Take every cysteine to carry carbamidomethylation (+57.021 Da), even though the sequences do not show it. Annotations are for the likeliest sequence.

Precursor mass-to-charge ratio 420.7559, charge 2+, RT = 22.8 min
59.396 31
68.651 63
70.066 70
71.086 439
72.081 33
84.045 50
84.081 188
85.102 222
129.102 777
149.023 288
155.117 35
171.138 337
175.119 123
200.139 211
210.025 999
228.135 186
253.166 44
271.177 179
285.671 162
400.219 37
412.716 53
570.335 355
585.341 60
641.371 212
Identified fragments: 175.119 y1 +R, 570.335 y6, 285.671 y6^2, 641.371 y7 +A, 200.139 b2 +AK, 271.177 b3 +A, 253.166 b3-H2O, 228.135 int(GGL), 70.066 imm(P), 84.081 imm(K-NH3)
Peptide matches:
1. AKAPAGGLR (confidence 90%)
Formula: C36H65N13O10
Bond coverage: 3 of 8
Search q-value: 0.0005
Organism: Pseudomonas aeruginosa

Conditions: The biological source of the sample is Pseudomonas aeruginosa PAO1. The protease here was trypsin. These spectra were measured on Q Exactive.